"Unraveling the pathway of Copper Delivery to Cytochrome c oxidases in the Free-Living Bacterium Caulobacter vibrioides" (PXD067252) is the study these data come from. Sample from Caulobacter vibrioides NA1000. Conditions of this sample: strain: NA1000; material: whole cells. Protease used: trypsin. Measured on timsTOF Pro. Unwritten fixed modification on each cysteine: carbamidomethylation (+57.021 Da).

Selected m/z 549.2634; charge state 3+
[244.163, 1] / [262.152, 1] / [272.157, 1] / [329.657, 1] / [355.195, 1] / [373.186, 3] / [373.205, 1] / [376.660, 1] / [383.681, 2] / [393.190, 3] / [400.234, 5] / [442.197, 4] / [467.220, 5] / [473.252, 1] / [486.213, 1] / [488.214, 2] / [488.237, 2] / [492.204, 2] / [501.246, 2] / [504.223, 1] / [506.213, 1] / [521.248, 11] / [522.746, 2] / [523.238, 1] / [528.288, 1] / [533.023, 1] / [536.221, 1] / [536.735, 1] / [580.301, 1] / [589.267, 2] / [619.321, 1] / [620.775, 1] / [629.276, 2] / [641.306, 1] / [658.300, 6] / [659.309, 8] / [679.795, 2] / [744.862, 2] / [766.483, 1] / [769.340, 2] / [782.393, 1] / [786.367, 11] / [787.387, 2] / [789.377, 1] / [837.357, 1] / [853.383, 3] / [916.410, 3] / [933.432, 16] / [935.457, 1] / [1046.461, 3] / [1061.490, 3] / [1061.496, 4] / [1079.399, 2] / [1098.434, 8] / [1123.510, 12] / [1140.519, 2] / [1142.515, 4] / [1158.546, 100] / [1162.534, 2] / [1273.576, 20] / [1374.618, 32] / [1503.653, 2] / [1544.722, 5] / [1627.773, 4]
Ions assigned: 244.163 -> a3, 262.152 -> y2, 272.157 -> b3, 329.657 -> y5²⁺, 355.195 -> b4-H2O, 373.186 -> int(PQF), 373.205 -> b4, 393.190 -> y3, 467.220 -> y7²⁺, 488.214 -> int(DPQF), 488.237 -> b5, 501.246 -> int(PQFQ), 504.223 -> y4-NH3, 521.248 -> y4, 658.300 -> y5, 769.340 -> y6-NH3, 786.367 -> y6, 916.410 -> y7-NH3, 933.432 -> y7, 1061.496 -> y8, 1140.519 -> y9-H2O, 1158.546 -> y9, 1273.576 -> y10, 1374.618 -> y11, 1544.722 -> y13
Top hit: TGITDPQFQHQMSR, 99%
Elemental formula: C69H108N22O23S
Precursor error: +0.3 ppm
Order not fixed by the main ion series: G2-I3, S13-R14